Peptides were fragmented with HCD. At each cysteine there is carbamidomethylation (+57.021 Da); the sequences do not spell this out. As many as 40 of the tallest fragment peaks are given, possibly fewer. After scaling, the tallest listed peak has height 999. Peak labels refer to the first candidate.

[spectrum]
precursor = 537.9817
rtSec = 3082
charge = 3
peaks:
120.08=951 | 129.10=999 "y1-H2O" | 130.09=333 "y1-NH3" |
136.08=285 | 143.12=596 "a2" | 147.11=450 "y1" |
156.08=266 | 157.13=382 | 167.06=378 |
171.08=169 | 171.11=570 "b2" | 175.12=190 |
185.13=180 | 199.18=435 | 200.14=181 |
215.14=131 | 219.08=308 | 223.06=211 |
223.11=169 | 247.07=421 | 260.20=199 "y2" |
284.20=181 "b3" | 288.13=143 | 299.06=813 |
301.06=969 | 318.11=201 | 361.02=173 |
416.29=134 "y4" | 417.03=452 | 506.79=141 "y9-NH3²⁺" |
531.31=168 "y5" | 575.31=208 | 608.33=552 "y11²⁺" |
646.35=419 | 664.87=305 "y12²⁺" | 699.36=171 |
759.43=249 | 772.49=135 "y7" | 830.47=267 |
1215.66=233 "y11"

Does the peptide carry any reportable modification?
No, none to report.

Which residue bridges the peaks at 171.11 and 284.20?
Observed 113.09, residue mass 113.08, matched to leucine or isoleucine (L/I).

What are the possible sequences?
1. VAIIGEQELKDGVIK (99%)

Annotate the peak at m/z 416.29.
For m/z 416.29, the assignment is y4: the last 4 residues (GVIK), charge 1+.

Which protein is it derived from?
Histidine--tRNA ligase, cytoplasmic (HARS1, P12081), residues 463 to 477.